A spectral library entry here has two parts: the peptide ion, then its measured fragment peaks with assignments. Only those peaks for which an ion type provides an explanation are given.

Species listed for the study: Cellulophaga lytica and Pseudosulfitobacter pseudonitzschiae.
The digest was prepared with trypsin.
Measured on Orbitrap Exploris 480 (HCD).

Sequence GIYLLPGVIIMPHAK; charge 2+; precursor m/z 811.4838
(129.102, 13) y1-H2O,
(136.076, 23) Y immonium,
(171.113, 3) b2,
(235.118, 4) int. PH,
(249.161, 5) int. IY-CO,
(254.150, 5) int. PGV,
(277.155, 8) int. IY,
(334.176, 59) b3,
(355.210, 3) y3,
(367.235, 5) int. LPGV,
(390.238, 5) int. IYL,
(419.265, 15) a4,
(447.261, 42) b4,
(452.262, 31) y4,
(531.811, 8) y10^2,
(532.347, 10) a5,
(560.344, 6) b5,
(583.298, 7) y5,
(588.349, 3) y11^2,
(611.359, 5) int. PGVIIM,
(696.385, 8) y6,
(809.471, 6) y7,
(965.566, 5) y9,
(1062.614, 100) y10,
(1175.703, 8) y11
How sure: 0.99

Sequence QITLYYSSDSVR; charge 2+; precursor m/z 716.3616
(101.071, 7) a1,
(136.076, 8) Y immonium,
(175.119, 7) y1,
(187.144, 7) int. IT-CO,
(197.128, 18) int. IT-H2O,
(214.155, 52) a2,
(215.137, 5) int. IT,
(224.139, 10) b2-H2O,
(225.122, 4) b2-NH3,
(242.150, 20) b2,
(325.188, 16) b3-H2O,
(326.170, 18) b3-NH3,
(343.199, 14) b3,
(361.220, 15) y3,
(378.204, 2) int. TLY,
(438.272, 10) b4-H2O,
(439.256, 16) b4-NH3,
(456.282, 4) b4,
(476.248, 3) y4,
(563.277, 11) y5,
(601.335, 4) b5-H2O,
(602.321, 5) b5-NH3,
(650.311, 42) y6,
(707.354, 44) prec-H2O^2,
(795.370, 2) y7-H2O,
(813.375, 87) y7,
(976.438, 92) y8,
(1089.523, 34) y9,
(1172.567, 3) y10-H2O,
(1190.571, 100) y10
How sure: 0.99

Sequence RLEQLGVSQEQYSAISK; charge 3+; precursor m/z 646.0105
(101.071, 32) Q immonium,
(129.102, 49) y1-H2O,
(136.076, 27) Y immonium,
(147.113, 15) y1,
(159.113, 28) int. VS-CO,
(187.108, 13) int. VS,
(216.098, 24) int. SQ,
(234.145, 28) y2,
(315.169, 12) int. VSQ,
(349.207, 14) b6^2,
(418.267, 10) y4,
(442.258, 11) b8^2,
(505.302, 25) y5,
(518.266, 12) y9-H2O^2,
(527.293, 39) b4,
(650.349, 14) y6-H2O,
(668.362, 38) y6,
(697.402, 100) b6,
(768.473, 40) a7,
(779.396, 11) y7-NH3,
(796.460, 97) b7,
(883.488, 17) b8,
(925.467, 45) y8,
(1011.563, 11) b9,
(1053.520, 14) y9
How sure: 0.99

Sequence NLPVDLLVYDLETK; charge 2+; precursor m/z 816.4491
(129.102, 3) y1-H2O,
(136.075, 2) Y immonium,
(147.113, 4) y1,
(169.134, 41) int. PV-CO,
(197.128, 22) int. PV,
(200.139, 100) a2,
(228.134, 22) b2,
(229.118, 2) int. DL,
(248.161, 15) y2,
(312.156, 49) int. PVD,
(325.187, 11) b3,
(342.203, 5) int. DLL,
(359.194, 3) y3-H2O,
(377.204, 5) y3,
(392.182, 2) int. YDL,
(425.240, 39) int. LPVD,
(441.272, 5) int. VDLL,
(490.288, 15) y4,
(521.222, 2) int. YDLE,
(522.252, 2) b5-NH3,
(538.323, 28) int. PVDLL,
(605.315, 15) y5,
(624.372, 2) a6,
(635.345, 2) b6-NH3,
(637.392, 15) int. PVDLLV,
(652.372, 5) b6,
(693.880, 3) y12-H2O^2,
(702.885, 44) y12^2,
(765.452, 2) b7,
(768.378, 50) y6,
(849.436, 2) y7-H2O,
(867.446, 64) y7,
(980.531, 53) y8,
(1093.615, 23) y9,
(1208.642, 67) y10,
(1307.710, 19) y11,
(1386.754, 4) y12-H2O,
(1404.764, 77) y12
How sure: 0.99

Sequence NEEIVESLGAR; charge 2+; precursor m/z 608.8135
(102.055, 10) E immonium,
(175.119, 6) y1,
(199.072, 7) int. ES-H2O,
(215.140, 2) int. EI-CO,
(216.098, 25) a2,
(217.082, 2) int. ES,
(226.082, 13) b2-H2O,
(227.065, 4) b2-NH3,
(243.135, 2) int. EI,
(244.093, 51) b2,
(246.156, 2) y2,
(259.093, 3) int. EE,
(286.151, 2) y3-NH3,
(303.178, 9) y3,
(355.124, 3) b3-H2O,
(356.109, 8) b3-NH3,
(373.136, 56) b3,
(416.261, 5) y4,
(469.192, 3) b4-NH3,
(486.217, 10) b4,
(503.294, 26) y5,
(614.328, 4) y6-H2O,
(632.336, 54) y6,
(713.399, 2) y7-H2O,
(731.405, 100) y7,
(844.490, 58) y8,
(955.523, 6) y9-H2O,
(973.532, 61) y9,
(1102.580, 2) y10
How sure: 0.99

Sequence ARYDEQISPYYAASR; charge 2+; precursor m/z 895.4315
(112.087, 6) R-NH3 immonium,
(136.076, 25) Y immonium,
(175.119, 30) y1,
(211.119, 32) b2-NH3,
(228.146, 17) b2,
(245.125, 12) y2-NH3,
(262.153, 9) y2,
(316.163, 10) y3-NH3,
(404.226, 12) y4,
(473.224, 6) b8-H2O^2,
(489.209, 7) b4-NH3,
(506.237, 100) b4,
(567.285, 10) y5,
(618.254, 11) b5-NH3,
(635.275, 38) b5,
(729.351, 7) b12^2,
(746.312, 12) b6-NH3,
(763.342, 11) b6,
(810.374, 8) y7-NH3,
(827.406, 36) y7,
(859.387, 7) b7-NH3,
(876.423, 23) b7,
(886.426, 47) prec-H2O^2,
(886.925, 59) prec-NH3^2,
(914.440, 60) y8,
(945.446, 9) b8-H2O,
(946.428, 9) b8-NH3,
(963.450, 32) b8,
(1027.517, 23) y9,
(1155.584, 35) y10,
(1223.578, 18) b10,
(1266.609, 9) y11-H2O,
(1284.623, 69) y11,
(1386.660, 9) b11,
(1399.654, 9) y12,
(1457.679, 10) b12,
(1562.711, 25) y13,
(1615.746, 9) b14,
(1616.744, 13) b14+i
How sure: 0.99